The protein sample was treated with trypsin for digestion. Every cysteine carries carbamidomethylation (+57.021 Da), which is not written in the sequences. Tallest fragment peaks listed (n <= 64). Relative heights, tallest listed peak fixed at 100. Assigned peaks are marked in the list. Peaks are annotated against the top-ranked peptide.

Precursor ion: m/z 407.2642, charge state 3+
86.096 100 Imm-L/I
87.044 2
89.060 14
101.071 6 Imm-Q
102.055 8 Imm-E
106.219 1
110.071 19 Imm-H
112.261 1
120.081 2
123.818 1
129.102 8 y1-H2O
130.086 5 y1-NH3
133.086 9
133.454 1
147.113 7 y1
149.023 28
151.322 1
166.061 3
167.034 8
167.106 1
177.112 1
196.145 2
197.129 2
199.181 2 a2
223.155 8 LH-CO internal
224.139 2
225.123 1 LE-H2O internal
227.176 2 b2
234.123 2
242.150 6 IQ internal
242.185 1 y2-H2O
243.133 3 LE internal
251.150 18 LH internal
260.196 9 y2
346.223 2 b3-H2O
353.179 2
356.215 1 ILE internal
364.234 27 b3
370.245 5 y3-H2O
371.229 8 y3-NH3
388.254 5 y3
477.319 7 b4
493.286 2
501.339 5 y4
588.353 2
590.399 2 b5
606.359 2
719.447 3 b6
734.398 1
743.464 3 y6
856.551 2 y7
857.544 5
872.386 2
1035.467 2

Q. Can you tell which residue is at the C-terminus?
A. Lysine (K)

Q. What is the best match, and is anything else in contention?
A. LLHILEIQLK [confident, 99%]